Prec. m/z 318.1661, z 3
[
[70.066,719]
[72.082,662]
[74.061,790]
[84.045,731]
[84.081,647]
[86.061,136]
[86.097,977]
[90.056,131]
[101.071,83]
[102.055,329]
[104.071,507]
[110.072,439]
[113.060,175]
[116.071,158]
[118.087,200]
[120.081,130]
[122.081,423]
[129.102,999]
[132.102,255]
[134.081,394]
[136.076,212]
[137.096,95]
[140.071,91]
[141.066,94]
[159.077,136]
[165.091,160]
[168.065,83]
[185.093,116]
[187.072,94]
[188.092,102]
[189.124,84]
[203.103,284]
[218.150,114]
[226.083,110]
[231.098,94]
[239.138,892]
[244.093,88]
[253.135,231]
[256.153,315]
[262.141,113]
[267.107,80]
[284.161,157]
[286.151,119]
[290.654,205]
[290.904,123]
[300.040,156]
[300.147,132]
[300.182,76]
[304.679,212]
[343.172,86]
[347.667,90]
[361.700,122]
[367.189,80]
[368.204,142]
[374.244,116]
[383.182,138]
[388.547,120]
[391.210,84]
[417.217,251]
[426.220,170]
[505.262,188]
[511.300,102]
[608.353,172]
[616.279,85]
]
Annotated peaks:
m/z 74.061: a1
m/z 84.045: E-H2O immonium
m/z 70.066: P immonium
m/z 72.082: V immonium
m/z 84.081: K-NH3 immonium
m/z 110.072: H immonium
m/z 102.055: E immonium
m/z 256.153: y5(2+)
m/z 203.103: a2
m/z 417.217: y8-H2O(2+)
m/z 304.679: y6(2+)
m/z 608.353: y6
m/z 426.220: y8(2+)
m/z 90.056: y1
m/z 361.700: y7(2+)
m/z 374.244: y4
m/z 218.150: y2
m/z 511.300: y5
m/z 231.098: b2
m/z 391.210: internal PHGV
Peptide: TENPHGVKA
Match probability: 99%
Calculated monoisotopic mass: 951.4774 Da
Bonds covered: 7 of 8
Precursor neutral mass: 951.476 Da

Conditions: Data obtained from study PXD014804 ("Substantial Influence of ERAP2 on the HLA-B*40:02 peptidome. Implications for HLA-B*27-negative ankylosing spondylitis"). The sample under study is from Homo sapiens. Experimental condition: strain: HMy2.C1R transfected with HLA-B*40:02; material: B lymphoblastoid cells; extract: HLA class I-bound peptides (W6/32 immunoaffinity, acid elution). Enzyme field: none; sample not digested. Peptides were fragmented with HCD and the spectra were recorded on Q Exactive.